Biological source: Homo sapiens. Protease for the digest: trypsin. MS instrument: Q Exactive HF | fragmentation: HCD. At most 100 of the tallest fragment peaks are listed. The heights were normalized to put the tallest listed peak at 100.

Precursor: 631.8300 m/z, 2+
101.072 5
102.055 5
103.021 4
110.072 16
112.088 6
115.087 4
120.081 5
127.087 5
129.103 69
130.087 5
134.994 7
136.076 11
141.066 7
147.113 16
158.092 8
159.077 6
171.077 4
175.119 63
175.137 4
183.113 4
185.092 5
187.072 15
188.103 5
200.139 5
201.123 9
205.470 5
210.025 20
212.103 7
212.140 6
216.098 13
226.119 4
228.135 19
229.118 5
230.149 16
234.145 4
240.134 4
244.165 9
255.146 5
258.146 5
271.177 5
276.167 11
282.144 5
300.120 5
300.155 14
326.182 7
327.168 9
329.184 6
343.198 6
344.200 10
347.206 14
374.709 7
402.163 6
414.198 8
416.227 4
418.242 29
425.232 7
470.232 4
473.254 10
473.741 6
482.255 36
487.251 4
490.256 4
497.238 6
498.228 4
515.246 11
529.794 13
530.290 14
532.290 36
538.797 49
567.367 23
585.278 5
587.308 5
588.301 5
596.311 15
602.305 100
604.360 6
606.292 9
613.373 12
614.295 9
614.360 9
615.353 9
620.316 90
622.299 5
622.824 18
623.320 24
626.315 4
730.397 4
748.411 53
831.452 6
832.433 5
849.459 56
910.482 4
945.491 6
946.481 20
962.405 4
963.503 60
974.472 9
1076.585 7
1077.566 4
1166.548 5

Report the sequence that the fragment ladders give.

The precursor sits at m/z 631.8300 with charge 2+, so the neutral mass is 1261.645 Da.

Take water plus a proton (19.018) as the start and read the y series from the C-terminus:
y1 175.119: +156.101 = R
y2 276.167: +101.048 = T
y3 347.206: +71.039 = A
y4 418.242: +71.036 = A
y 620.316: +202.074 = a gap, perhaps A + M, or D + S
y 748.411: +128.095 = K
y 849.459: +101.048 = T
y 963.503: +114.044 = N
y 1076.585: +113.082 = L/I
Delta mass, final y ion to intact peptide (MH+): 186.07 = a gap, perhaps W, or A + D, or E + G

b ladder, read from the N-terminal end, beginning with a proton (1.007):
b 187.072: +186.065 = a gap, perhaps W, or A + D, or E + G
b 300.155: +113.083 = L/I
b 414.198: +114.043 = N
b 515.246: +101.048 = T

Result: <gap 186.065>LNTK<gap 202.074>AATR, incomplete where a mass is shown. Any L could be I.

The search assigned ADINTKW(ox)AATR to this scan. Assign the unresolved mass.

186.065 = AD (calculated 186.064)
202.074 = W(ox) (calculated 202.074)
Whole peptide: calculated 1261.641 Da, measured 1261.645.

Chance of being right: 0.90
What each peak is: {"y5-H2O": 602.305, "y5": 620.316, "y1": 175.119, "y8": 963.503, "y7": 849.459, "y6": 748.411, "y9^2+": 538.797, "y8^2+": 482.255, "y4": 418.242, "precursor-NH3^2+": 623.320, "y8-NH3": 946.481, "internal-IN": 228.135, "precursor-H2O^2+": 622.824, "internal-TK": 230.149, "b2": 187.072, "y10^2+": 596.311, "b3": 300.155, "y3": 347.206, "y9-H2O^2+": 529.794, "internal-NT": 216.098, "b5": 515.246, "y2": 276.167, "y8-H2O^2+": 473.254, "internal-DI-CO": 201.123, "b4": 414.198, "y1-NH3": 158.092, "y7^2+": 425.232, "y6^2+": 374.709, "y9": 1076.585, "internal-TK-H2O": 212.140, "a2": 159.077, "b5-H2O": 497.238, "y7-H2O": 831.452, "y8-H2O": 945.491, "y8-NH3^2+": 473.741, "internal-INT": 329.184, "imm(R-NH3)": 112.088, "internal-IN-CO": 200.139, "b3-H2O": 282.144, "y7-NH3": 832.433, "internal-NT-CO": 188.103, "y10-H2O^2+": 587.308, "internal-DI": 229.118, "y7-H2O^2+": 416.227, "a5": 487.251, "y6-H2O": 730.397, "b6-NH3": 626.315}